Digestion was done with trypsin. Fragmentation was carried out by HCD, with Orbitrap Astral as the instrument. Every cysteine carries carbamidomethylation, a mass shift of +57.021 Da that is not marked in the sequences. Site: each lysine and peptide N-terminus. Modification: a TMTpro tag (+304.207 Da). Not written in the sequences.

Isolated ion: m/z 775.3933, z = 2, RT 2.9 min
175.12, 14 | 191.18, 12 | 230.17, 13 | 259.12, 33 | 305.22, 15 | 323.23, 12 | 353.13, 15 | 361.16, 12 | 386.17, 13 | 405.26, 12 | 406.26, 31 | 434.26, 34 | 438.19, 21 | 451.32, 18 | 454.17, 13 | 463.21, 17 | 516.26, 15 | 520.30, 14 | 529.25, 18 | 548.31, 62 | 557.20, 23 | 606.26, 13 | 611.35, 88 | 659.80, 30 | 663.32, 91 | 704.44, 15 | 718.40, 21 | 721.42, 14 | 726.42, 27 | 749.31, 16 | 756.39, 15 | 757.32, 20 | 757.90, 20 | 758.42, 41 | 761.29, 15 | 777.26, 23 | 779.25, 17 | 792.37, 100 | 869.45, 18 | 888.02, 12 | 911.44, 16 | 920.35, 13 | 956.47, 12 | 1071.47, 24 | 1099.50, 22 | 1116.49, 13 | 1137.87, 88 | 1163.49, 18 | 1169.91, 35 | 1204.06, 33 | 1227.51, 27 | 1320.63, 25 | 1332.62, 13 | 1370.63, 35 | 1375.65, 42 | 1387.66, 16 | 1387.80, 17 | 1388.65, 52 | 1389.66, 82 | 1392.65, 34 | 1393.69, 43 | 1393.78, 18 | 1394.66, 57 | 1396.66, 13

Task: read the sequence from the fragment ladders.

Precursor: m/z 775.3933; charge: 2+; neutral mass: 1548.772 Da.

Series: y; read from: C-terminus; start: water plus a proton (19.018):
y1 451.32: +432.30 = K(+304.21)
y2 611.35: +160.03 = C(+57.02)
y3 758.42: +147.07 = F
MH+ minus the last y ion: 791.36 = an open gap

Stepping through the b ions from the N-terminus, beginning from a proton (1.007):
b1 434.26: +433.25 = E with the terminal +304.21
b2 548.31: +114.05 = N
b3 663.32: +115.01 = D
b4 792.37: +129.05 = E
What is left from the last b ion to MH+ less water: 739.40 = an open gap

Peptide: ENDEFCK | calculated mass: 1548.774 Da.

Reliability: confident
Assignments: 406.26 a1; 434.26 b1; 451.32 y1; 520.30 a2; 548.31 b2; 611.35 y2; 663.32 b3; 758.42 y3; 792.37 b4; 869.45 y4-18; 1099.50 y6-17